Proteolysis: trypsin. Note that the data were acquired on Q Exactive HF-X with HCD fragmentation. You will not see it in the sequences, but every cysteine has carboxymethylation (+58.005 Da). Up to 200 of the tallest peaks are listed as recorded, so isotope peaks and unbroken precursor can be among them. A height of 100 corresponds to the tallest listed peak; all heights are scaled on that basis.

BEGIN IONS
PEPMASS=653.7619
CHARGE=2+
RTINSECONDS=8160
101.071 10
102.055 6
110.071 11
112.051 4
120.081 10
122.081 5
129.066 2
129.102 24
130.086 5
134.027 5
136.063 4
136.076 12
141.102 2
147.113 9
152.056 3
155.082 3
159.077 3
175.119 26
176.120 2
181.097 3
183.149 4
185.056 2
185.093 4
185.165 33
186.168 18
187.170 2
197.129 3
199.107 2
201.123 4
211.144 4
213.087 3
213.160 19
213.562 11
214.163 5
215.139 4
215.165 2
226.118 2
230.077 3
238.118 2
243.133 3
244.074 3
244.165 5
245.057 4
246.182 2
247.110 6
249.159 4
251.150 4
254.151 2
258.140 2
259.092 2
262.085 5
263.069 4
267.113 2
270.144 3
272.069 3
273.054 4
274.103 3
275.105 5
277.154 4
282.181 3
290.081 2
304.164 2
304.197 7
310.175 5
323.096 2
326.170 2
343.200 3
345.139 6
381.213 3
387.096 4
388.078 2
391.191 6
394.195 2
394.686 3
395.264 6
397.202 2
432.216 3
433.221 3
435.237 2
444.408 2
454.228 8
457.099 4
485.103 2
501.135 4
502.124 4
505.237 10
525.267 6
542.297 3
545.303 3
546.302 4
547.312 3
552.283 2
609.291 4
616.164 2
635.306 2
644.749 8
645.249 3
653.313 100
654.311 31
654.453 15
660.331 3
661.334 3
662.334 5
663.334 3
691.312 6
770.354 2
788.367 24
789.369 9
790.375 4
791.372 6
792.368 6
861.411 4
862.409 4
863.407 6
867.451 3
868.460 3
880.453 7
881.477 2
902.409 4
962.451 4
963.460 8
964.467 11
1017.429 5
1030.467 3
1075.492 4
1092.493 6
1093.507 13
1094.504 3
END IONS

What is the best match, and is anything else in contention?
QCDNPWNTDR - confident

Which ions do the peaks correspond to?
y1 175.119, y3 391.191, y4 505.237, y5 691.312, y6 788.367, y6^2+ 394.686, y7 902.409, y8 1017.429, b2 290.081, y6-18 770.354, b2-18 272.069, b2-17 273.054, b3-18 387.096, b3-17 388.078, b4-18 501.135, b4-17 502.124, a1 101.071, a2 262.085, prec-18^2+ 644.749, y1 isotope 176.120, prec-18^2+ isotope 645.249, y6 isotope 789.369, y6 2nd isotope 790.375

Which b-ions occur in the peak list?
b2.